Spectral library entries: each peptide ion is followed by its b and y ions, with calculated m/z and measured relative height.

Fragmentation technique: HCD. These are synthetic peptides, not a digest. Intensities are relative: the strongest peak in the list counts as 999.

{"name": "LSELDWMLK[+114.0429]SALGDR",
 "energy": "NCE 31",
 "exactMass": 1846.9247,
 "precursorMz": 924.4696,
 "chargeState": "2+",
 "mzs": [175.119,201.123,290.146,330.166,347.167,443.250,460.251,531.289,558.277,618.321,645.835,659.329,703.348,744.356,759.890,824.412,860.458,875.397,973.543,988.481,1104.583,1230.619,1290.662,1388.688,1405.689,1518.773],
 "intensities": [230,180,50,490,500,90,330,320,310,969,140,60,90,200,90,60,949,190,999,110,959,90,539,70,490,120],
 "annotation": ["y1","b2","y2","b3","y3","b4","y4","y5","b5","y6","y10²⁺","b10²⁺","y11²⁺","b6","y12²⁺","y13²⁺","y7","b7","y8","b8","y9","b9","y10","b11","y11","y12"]}

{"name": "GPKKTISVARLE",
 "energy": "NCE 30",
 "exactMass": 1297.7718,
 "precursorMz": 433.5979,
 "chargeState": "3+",
 "mzs": [148.060,155.081,256.663,261.145,283.176,294.179,313.205,337.695,356.721,406.255,411.271,417.246,488.283,508.809,512.319,519.825,572.856,576.367,587.351,621.382,625.403,674.383,712.435,787.467,888.515],
 "intensities": [40,120,60,20,70,50,170,20,60,30,110,80,999,40,150,20,110,20,519,20,100,969,40,50,40],
 "annotation": ["y1","b2","b5²⁺","y2","b3","y5²⁺","b6²⁺","y6²⁺","b7²⁺","b8²⁺","b4","y3","y4","y9²⁺","b5","b10²⁺","y10²⁺","b11²⁺","y5","y11²⁺","b6","y6","b7","y7","y8"]}

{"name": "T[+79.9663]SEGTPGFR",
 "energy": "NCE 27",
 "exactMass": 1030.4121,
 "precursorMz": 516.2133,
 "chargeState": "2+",
 "mzs": [175.119,238.634,379.209,425.706,476.262,577.309,634.331,763.373,850.405],
 "intensities": [50,50,30,50,659,110,999,210,380],
 "annotation": ["y1","y4²⁺","y3","y8²⁺","y4","y5","y6","y7","y8"]}

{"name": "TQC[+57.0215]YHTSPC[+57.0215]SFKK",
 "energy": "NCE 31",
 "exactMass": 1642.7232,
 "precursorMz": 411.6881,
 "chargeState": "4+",
 "mzs": [147.113,211.642,230.114,255.158,275.208,335.173,345.637,364.515,383.699,390.144,418.869,422.276,427.215,439.677,472.213,477.739,509.308,514.899,546.269,627.800,669.339,707.816,766.392,853.424,878.346,954.471],
 "intensities": [420,20,210,70,340,30,60,70,999,30,20,300,190,80,220,70,869,20,270,60,500,70,689,150,30,130],
 "annotation": ["y1","y3²⁺","b2","y4²⁺","y2","y5²⁺","b5²⁺","y9³⁺","y6²⁺","b3","y10³⁺","y3","y7²⁺","b7²⁺","y11³⁺","y8²⁺","y4","y12³⁺","y9²⁺","y10²⁺","y5","y11²⁺","y6","y7","b7","y8"]}

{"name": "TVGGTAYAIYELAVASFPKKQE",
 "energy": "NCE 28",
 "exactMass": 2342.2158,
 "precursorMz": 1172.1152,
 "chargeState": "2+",
 "mzs": [201.123,258.145,276.119,315.166,404.214,416.214,487.251,532.309,629.362,650.314,721.352,776.430,834.436,847.462,863.462,928.993,934.499,964.512,997.499,1015.036,1033.568,1034.559,1043.546,1072.057,1098.589,1104.605,1121.591,1126.542,1217.689,1239.626,1310.663,1346.731,1409.731,1480.768,1509.795,1567.800,1622.879,1693.916,1856.979,1928.016],
 "intensities": [80,20,60,30,220,50,110,50,999,110,180,290,150,30,320,80,599,80,60,40,320,180,60,400,90,360,20,80,210,50,60,220,50,20,519,20,260,240,110,40],
 "annotation": ["b2","b3","y2","b4","y3","b5","b6","y4","y5","b7","b8","y6","b9","y15²⁺","y7","y16²⁺","y8","y17²⁺","b10","y18²⁺","y9","b20²⁺","y19²⁺","y20²⁺","b21²⁺","y10","y21²⁺","b11","y11","b12","b13","y12","b14","b15","y13","b16","y14","y15","y16","y17"]}

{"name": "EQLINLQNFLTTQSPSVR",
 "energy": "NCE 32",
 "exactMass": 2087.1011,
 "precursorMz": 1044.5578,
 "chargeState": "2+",
 "mzs": [175.119,258.108,274.187,361.219,371.193,458.272,484.277,545.304,598.320,673.363,711.404,774.410,839.462,875.458,953.505,988.542,1100.573,1135.611,1213.658,1249.654,1377.712,1490.796,1604.839,1717.923,1831.007],
 "intensities": [190,999,40,40,879,669,140,619,140,280,140,509,50,759,20,579,40,410,10,719,659,290,609,120,30],
 "annotation": ["y1","b2","y2","y3","b3","y4","b4","y5","b5","y6","b6","y7","b7","y8","b8","y9","b9","y10","b10","y11","y12","y13","y14","y15","y16"]}